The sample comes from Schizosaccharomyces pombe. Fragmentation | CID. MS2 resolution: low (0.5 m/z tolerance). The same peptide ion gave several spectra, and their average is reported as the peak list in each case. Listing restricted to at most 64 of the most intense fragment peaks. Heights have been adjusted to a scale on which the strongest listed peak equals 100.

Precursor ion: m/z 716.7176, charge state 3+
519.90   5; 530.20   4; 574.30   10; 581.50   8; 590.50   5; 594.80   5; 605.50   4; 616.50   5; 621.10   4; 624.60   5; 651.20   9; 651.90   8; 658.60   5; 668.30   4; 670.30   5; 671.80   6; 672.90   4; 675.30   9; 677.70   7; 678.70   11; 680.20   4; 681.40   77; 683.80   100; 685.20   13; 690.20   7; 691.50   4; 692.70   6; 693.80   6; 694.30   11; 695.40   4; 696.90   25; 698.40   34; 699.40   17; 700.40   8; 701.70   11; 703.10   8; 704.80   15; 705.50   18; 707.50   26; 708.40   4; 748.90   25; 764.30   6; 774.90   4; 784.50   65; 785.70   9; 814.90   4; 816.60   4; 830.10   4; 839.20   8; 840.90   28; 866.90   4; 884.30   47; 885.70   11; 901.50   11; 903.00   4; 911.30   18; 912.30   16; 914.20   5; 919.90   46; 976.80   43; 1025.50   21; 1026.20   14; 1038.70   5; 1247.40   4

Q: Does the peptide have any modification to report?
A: Yes. Reportable: carbamidomethylation on C9.

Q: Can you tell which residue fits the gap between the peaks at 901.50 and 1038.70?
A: The observed gap, 137.20, agrees with the residue mass of histidine (H), 137.06.

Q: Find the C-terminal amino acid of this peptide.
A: Residue: lysine (K).

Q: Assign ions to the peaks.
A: b6 581.50; y19+++ or b14-H2O++ 683.80; b8-H2O 705.50; y13++ 748.90; y6 764.30; y14++ 784.50; y15++ 840.90; y16++ 884.30; y7 901.50; y17++ 919.90; y18++ 976.80; y19++ 1025.50; y8 1038.70

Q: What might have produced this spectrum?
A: VPLASIAAC(cam)GAVHHYLVQNK
Match probability: 0.99

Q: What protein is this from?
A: Glutamate synthase [NADH] (glt1, Q9C102), residues 699 to 718.

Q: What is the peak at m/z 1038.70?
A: mz=1038.70; ion=y8; description=the last 8 residues (HHYLVQNK), charge 1+